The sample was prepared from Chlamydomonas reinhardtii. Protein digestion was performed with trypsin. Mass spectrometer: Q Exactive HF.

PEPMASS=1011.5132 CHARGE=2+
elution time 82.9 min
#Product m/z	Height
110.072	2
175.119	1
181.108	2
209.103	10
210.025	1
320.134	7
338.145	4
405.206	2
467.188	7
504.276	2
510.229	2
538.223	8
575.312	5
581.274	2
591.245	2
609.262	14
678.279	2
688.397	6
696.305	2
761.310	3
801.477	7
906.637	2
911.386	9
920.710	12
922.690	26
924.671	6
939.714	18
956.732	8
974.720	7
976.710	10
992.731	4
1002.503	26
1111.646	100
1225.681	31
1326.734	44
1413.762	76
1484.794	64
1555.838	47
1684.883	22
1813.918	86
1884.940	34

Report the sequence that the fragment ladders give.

The 2+ precursor ion, m/z 1011.5132, has neutral mass 2021.012 Da.

The y series is read from the C-terminus and starts from water plus a proton (19.018):
y1 175.119: +156.101 = R
y3 405.206: +230.087 = a mass that would fit E + T
y4 504.276: +99.070 = V
y5 575.312: +71.036 = A
y6 688.397: +113.085 = L/I
y7 801.477: +113.080 = L/I
y? 1111.646: +310.169 = residues left unassigned
y? 1225.681: +114.035 = N
y? 1326.734: +101.053 = T
y? 1413.762: +87.028 = S
y? 1484.794: +71.032 = A
y? 1555.838: +71.044 = A
y? 1684.883: +129.045 = E
y? 1813.918: +129.035 = E
y? 1884.940: +71.022 = A
Last y ion to whole peptide (MH+): 137.08 = H

With a proton (1.007) as the starting point, the b ladder from the N-terminus reads:
b2 209.103: +208.096 = a mass that would fit A + H
b3 338.145: +129.042 = E
b4 467.188: +129.043 = E
b5 538.223: +71.035 = A
b6 609.262: +71.039 = A
b? 911.386: +302.124 = residues left unassigned

These singly charged ions give only part of the sequence: HAEEAASTN(310.169 Da)LLAV(230.087 Da)R. L stands for leucine or isoleucine, which have the same mass.

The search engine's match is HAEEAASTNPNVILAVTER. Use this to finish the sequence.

- PNV: calculated 310.164, observed 310.169
- TE: calculated 230.090, observed 230.087
Whole peptide: calculated 2021.018 Da, measured 2021.012.

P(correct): 99%
Peak annotations: 110.072 = Imm-H, 175.119 = y1, 181.108 = a2, 209.103 = b2, 320.134 = b3-H2O, 338.145 = b3, 405.206 = y3, 467.188 = b4, 504.276 = y4, 510.229 = a5, 538.223 = b5, 575.312 = y5, 591.245 = b6-H2O, 609.262 = b6, 678.279 = b7-H2O, 688.397 = y6, 801.477 = y7, 911.386 = b9, 1002.503 = precursor-H2O++, 1111.646 = y10, 1225.681 = y11, 1326.734 = y12, 1413.762 = y13, 1484.794 = y14, 1555.838 = y15, 1684.883 = y16, 1813.918 = y17, 1884.940 = y18